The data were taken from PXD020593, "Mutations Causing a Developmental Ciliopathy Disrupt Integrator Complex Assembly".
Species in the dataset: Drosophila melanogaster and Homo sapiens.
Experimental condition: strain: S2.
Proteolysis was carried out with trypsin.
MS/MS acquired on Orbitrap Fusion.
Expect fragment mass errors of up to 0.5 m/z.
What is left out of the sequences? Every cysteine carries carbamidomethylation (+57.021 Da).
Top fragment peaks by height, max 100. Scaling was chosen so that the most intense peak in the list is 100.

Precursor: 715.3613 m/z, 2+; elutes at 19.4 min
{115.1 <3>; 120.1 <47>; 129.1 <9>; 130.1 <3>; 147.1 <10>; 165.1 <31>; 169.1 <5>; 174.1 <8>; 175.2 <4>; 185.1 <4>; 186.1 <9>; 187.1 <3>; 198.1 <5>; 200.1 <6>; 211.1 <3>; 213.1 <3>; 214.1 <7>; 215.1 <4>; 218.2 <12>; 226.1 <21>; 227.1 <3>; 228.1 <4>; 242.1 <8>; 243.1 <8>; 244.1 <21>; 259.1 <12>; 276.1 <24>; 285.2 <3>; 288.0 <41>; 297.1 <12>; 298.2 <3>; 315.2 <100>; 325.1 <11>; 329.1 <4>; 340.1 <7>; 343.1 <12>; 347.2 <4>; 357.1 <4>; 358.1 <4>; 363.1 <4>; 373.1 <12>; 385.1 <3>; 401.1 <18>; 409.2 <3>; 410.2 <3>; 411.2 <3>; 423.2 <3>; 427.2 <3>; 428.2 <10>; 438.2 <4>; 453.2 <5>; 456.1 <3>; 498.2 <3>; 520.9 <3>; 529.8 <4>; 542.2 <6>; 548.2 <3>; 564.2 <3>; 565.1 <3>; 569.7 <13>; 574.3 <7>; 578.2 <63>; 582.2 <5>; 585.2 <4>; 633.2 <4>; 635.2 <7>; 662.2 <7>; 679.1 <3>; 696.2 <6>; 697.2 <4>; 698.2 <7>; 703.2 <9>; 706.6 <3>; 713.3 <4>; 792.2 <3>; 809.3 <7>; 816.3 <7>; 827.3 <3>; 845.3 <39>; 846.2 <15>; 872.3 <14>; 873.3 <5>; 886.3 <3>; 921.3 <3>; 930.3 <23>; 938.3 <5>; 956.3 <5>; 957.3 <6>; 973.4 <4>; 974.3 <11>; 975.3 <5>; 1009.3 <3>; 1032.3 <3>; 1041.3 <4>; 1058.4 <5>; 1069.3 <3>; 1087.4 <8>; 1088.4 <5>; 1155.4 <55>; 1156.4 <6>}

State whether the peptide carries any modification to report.
None.

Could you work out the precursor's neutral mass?
A neutral mass of 1428.708 Da follows from (m/z − 1.00728) × 2.

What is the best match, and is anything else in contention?
ENVLEPLSNGTEK
Conf.: 99%
Close rivals: none close

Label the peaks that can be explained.
a3 = 315.2, y8 = 845.3, y2 = 276.1, b2-H2O = 226.1, b2 = 244.1, y8 13C = 846.2, y2-NH3 = 259.1, b3 = 343.1, y9 = 974.3, b3-H2O = 325.1, y1 = 147.1, a4 = 428.2, y1-H2O = 129.1, y9 13C = 975.3, b5 = 585.2, b4-H2O = 438.2, y8-H2O = 827.3, b4 = 456.1, y5 = 548.2

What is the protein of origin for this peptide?
DNA topoisomerase 2 (Top2, P15348, Drosophila melanogaster), residues 917 to 929.